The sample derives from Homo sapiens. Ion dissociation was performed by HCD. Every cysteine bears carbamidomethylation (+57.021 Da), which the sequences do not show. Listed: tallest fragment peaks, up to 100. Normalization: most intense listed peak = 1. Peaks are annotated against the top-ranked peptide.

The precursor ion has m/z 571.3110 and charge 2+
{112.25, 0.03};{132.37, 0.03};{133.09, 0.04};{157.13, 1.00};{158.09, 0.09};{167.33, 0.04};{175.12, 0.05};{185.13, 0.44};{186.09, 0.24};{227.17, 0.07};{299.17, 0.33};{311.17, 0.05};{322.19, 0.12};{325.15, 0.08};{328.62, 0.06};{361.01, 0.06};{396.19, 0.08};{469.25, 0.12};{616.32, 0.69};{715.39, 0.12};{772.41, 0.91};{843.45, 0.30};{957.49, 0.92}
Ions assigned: 175.12 is y1 | 322.19 is y2 | 469.25 is y3 | 616.32 is y4 | 715.39 is y5 | 772.41 is y6 | 843.45 is y7 | 957.49 is y8 | 185.13 is b2 | 299.17 is b3 | 158.09 is y1-NH3 | 157.13 is a2 | 186.09 is int. NA
Possible identities:
  AINAGVFFFR (0.99)
Mods: none
Theoretical neutral mass: 1140.6080 Da
Explained intensity: 91%
Bonds covered: 8 of 9
Taxon: Homo sapiens